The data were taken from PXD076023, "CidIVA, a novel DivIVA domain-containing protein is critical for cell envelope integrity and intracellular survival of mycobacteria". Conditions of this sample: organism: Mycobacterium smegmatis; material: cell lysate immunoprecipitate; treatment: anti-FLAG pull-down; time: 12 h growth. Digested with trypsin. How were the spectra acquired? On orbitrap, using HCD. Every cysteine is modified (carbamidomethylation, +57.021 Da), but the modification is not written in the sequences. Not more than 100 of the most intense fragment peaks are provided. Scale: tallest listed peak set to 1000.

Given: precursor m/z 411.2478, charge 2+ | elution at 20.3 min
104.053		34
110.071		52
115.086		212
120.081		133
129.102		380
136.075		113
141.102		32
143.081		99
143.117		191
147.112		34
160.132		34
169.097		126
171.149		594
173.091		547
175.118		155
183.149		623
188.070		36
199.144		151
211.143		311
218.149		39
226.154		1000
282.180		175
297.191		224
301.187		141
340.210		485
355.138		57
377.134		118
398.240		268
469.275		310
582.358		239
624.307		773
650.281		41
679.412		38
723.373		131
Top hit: AAPLAPKPG
Confidence: near certain, 99%
Formula: C38H64N10O10 | Calculated monoisotopic mass: 820.4807 Da | Error: +0.4 ppm | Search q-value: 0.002 | Cleavage: one end was not made by the enzyme
Ions assigned:
173.091: y2
340.210: y7^2+
469.275: y5
398.240: y4
582.358: y6
297.191: internal-APK
115.086: a2
282.180: internal-APL
301.187: y3
143.081: b2
679.412: y7